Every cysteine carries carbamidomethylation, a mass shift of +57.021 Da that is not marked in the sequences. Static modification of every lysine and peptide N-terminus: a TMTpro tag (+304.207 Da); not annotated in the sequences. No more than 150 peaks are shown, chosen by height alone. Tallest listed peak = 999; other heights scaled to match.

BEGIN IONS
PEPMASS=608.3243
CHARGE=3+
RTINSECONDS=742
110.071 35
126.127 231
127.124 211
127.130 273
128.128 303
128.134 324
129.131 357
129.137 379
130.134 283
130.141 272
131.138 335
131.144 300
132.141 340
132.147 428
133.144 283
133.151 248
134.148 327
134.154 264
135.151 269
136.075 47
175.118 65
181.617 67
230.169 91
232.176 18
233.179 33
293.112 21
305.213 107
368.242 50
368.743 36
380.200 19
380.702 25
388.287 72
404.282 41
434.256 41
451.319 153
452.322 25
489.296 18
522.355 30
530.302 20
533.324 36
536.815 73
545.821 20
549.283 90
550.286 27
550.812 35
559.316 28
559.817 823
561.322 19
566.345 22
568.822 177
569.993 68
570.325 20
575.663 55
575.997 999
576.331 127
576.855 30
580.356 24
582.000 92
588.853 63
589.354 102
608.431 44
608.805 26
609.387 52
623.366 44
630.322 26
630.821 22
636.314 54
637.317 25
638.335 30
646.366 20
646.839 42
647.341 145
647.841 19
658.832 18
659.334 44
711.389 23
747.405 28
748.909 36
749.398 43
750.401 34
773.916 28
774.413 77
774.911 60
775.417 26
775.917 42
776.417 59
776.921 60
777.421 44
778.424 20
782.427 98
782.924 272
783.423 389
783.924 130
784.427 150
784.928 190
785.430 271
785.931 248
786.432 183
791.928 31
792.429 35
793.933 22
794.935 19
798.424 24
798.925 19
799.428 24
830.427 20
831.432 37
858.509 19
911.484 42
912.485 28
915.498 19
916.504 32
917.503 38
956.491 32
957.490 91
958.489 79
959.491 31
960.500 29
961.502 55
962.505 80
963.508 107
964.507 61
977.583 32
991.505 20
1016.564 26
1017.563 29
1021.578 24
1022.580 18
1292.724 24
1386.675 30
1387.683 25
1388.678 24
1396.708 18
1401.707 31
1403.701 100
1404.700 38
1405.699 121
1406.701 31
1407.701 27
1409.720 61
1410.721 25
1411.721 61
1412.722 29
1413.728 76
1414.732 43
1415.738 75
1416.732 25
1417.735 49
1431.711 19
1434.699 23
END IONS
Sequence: EDSLTAS(ph)QRK (90%)
Mods: phosphorylation on S7
Calculated monoisotopic mass: 1821.9483 Da
Explained intensity: 43%
Backbone bonds with an ion: 6 of 9
Protein: Small EDRK-rich factor 1 (SERF1A, O75920)
Fragment annotation: 126.127 reporter ion; 127.124 reporter ion; 127.130 reporter ion; 128.128 reporter ion; 128.134 reporter ion; 129.131 reporter ion; 129.137 reporter ion; 130.134 reporter ion; 130.141 reporter ion; 131.138 reporter ion; 131.144 reporter ion; 132.141 reporter ion; 132.147 reporter ion; 133.144 reporter ion; 133.151 reporter ion; 134.148 reporter ion; 134.154 reporter ion; 135.151 reporter ion; 305.213 whole tag; 368.242 y3^2; 368.743 y3^2 13C; 434.256 b1; 451.319 y1; 452.322 y1 13C; 549.283 b2; 550.286 b2 13C; 575.663 precursor-H3PO4^3; 588.853 y8-H3PO4^2; 636.314 b3; 637.317 b3 13C; 646.366 y9-H3PO4^2; 749.398 b4; 750.401 b4 13C; 956.491 y5-NH3

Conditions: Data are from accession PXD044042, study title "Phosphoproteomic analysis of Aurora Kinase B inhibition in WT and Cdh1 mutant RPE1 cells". Sample: Homo sapiens. Sample details: strain: RPE1; material: cells; tmt mix: wild type and Cdh1 mutant, barasertib and untreated. Enzyme: trypsin. Measured on Orbitrap Eclipse (HCD).